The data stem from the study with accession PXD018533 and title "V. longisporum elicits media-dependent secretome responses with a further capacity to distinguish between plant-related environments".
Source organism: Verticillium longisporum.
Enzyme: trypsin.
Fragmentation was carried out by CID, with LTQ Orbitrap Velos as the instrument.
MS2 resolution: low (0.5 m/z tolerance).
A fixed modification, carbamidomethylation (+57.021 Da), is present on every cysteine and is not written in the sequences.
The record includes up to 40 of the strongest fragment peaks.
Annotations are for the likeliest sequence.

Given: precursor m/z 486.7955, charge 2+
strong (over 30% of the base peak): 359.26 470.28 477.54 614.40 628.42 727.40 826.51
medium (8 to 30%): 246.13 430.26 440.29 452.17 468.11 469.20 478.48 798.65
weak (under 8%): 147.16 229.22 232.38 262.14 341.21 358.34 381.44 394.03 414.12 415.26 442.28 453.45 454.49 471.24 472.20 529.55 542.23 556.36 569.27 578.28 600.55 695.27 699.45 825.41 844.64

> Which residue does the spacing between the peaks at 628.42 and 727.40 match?
The residue matching the gap of 98.98 is valine (V), residue mass 99.07.

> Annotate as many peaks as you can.
y1 at 147.16 | y2 at 246.13 | y6 at 614.40 | b3 at 359.26 | b6 at 628.42 | b7 at 727.40 | b8 at 826.51 | y2-NH3 at 229.22 | b3-H2O at 341.21 | a7 at 699.45 | y8-H2O or a8 at 798.65 | precursor-H2O²⁺ at 477.54

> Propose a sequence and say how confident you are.
RSDIGVVVK (0.99)